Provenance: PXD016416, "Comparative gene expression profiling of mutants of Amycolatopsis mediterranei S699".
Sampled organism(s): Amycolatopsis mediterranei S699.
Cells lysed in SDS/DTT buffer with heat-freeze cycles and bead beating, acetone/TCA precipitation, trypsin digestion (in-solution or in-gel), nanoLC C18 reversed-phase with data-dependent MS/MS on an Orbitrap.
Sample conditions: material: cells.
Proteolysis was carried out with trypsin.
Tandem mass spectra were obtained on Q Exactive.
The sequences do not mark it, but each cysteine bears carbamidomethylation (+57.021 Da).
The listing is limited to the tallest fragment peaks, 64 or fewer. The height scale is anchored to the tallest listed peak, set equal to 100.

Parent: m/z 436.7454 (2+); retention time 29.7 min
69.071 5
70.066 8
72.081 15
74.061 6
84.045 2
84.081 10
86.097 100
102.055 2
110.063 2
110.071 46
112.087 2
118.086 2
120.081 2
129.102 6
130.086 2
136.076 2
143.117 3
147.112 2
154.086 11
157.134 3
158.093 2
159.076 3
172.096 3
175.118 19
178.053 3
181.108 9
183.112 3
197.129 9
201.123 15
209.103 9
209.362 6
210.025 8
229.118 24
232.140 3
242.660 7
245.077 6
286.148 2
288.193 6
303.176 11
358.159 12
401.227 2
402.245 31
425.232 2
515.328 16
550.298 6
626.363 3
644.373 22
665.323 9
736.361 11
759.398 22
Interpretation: IDEIVAGR (95%)
PTMs: none
Chemical formula: C37H65N11O13
Calculated monoisotopic mass: 871.4763 Da
Precursor error: -0.1 ppm
Bond coverage: 7 of 7
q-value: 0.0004
Protein match: Cytochrome P450 (RAM_03335, A0A9R0U625)
Protein positions: 137-144
Species: Amycolatopsis mediterranei
Precursor neutral mass: 871.476 Da
Explained peaks: 175.118 is y1 | 232.140 is y2 | 303.176 is y3 | 402.245 is y4 | 515.328 is y5 | 644.373 is y6 | 759.398 is y7 | 229.118 is b2 | 358.159 is b3 | 158.093 is y1-17 | 286.148 is y3-17 | 626.363 is y6-18 | 201.123 is a2 | 245.077 is int. DE | 72.081 is V immonium | 84.045 is E-18 immonium | 86.097 is L/I immonium | 102.055 is E immonium | 112.087 is R-17 immonium